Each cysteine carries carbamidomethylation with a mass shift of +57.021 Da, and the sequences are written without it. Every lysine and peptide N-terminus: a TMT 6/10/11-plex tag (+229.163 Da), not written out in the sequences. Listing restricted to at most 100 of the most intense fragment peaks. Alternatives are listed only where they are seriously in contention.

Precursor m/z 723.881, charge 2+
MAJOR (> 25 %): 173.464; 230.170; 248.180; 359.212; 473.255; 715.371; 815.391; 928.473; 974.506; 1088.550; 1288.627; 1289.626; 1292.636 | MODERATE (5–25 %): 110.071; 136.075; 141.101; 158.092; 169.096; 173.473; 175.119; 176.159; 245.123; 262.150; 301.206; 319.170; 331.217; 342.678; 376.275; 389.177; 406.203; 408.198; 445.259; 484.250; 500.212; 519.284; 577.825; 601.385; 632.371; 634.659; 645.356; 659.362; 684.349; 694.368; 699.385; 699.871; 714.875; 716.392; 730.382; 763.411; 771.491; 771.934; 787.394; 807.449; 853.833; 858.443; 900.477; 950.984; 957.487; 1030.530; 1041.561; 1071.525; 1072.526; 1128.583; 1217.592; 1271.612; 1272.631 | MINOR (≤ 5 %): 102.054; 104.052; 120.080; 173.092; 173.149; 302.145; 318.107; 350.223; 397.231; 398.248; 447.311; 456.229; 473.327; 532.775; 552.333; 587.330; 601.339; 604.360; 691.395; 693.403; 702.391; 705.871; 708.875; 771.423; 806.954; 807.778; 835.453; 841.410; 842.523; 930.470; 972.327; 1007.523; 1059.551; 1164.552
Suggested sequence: ENPNMLLSGSR (99%)
Mods: only the fixed ones | Elemental formula: C57[13C]4H104N17[15N]O20S | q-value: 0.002 | From protein: Putative guanine nucleotide-binding protein (CTHT_0047160, G0S9U0) | Protein's organism: Chaetomium thermophilum | Cleavage: one end was not made by the enzyme | Residues the ladder does not order: P3-N4
Peaks accounted for: 175.119 = y1, 262.150 = y2, 319.170 = y3, 406.203 = y4, 519.284 = y5, 632.371 = y6, 763.411 = y7, 974.506 = y9, 1088.550 = y10, 359.212 = b1, 473.255 = b2, 684.349 = b4, 815.391 = b5, 928.473 = b6, 1041.561 = b7, 1128.583 = b8, 1272.631 = b10, 158.092 = y1-NH3, 245.123 = y2-NH3, 302.145 = y3-NH3, 389.177 = y4-NH3, 957.487 = y9-NH3, 1071.525 = y10-NH3, 456.229 = b2-NH3, 331.217 = a1, 445.259 = a2, 787.394 = a5, 900.477 = a6, 714.875 = p-H2O^2, 715.371 = p-NH3^2, 102.054 = imm(E), 104.052 = imm(M), 230.170 = whole tag, 1072.526 = y10-NH3 iso1

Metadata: Species sampled: Thermochaetoides thermophila. Recorded for this sample: strain: CGMCC 3.17990; material: mycelium; medium: CCM medium; time: 3 days growth; temperature: 30, 50 and 55 °C mixed in one TMT set; fraction: 4. The digesting enzyme was trypsin. Mass spectrometer Q Exactive Plus, fragmentation HCD.